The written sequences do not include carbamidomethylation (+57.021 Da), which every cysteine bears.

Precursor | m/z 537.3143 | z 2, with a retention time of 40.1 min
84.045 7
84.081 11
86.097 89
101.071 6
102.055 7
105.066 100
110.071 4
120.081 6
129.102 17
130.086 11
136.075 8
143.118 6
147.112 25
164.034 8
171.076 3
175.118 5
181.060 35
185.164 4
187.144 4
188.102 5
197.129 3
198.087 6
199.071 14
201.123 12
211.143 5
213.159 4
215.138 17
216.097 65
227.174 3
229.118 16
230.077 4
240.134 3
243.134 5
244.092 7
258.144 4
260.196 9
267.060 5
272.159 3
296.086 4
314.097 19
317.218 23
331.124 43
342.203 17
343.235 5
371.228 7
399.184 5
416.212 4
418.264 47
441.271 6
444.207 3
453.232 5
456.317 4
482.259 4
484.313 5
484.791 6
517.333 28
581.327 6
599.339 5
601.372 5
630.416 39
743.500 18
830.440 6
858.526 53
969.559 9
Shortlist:
#1 SQDILVTGIK 99%
Chemical formula: C47H84N12O16 | Calculated monoisotopic mass: 1072.6128 Da | Precursor mass error: +1.1 ppm | Explained intensity: 70% | Bonds covered: 8 of 9 | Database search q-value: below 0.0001 | From protein: ATP synthase subunit beta (atpB, B7FS46) | Protein positions: 150-159 | Protein's organism: Phaeodactylum tricornutum | Precursor neutral mass: 1072.614 Da | Residues the ladder does not order: S1-Q2
Peak identities:
mz,ion
84.045,immonium Q-NH3
84.081,immonium K-NH3
86.097,immonium L/I
101.071,immonium Q
129.102,y1-H2O
130.086,y1-NH3
147.112,y1
185.164,int(LV-CO)
188.102,a2
198.087,b2-H2O
199.071,b2-NH3
201.123,int(VT)
213.159,int(LV)
216.097,b2
227.174,int(IL)
229.118,int(DI)
240.134,int(VTG-H2O)
244.092,int(QD)
258.144,int(VTG)
260.196,y2
272.159,int(TGI)
314.097,b3-NH3
317.218,y3
331.124,b3
342.203,int(DIL)
371.228,int(LVTG)
416.212,a4
418.264,y4
441.271,int(DILV)
444.207,b4
484.791,y9-H2O++
517.333,y5
630.416,y6
743.500,y7
858.526,y8
969.559,y9-NH3

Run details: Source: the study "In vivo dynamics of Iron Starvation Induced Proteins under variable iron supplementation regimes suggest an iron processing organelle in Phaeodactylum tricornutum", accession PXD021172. Taxonomy: Phaeodactylum tricornutum. Experimental condition: material: cells. The enzyme used for digestion was trypsin. Spectra from Q Exactive Plus.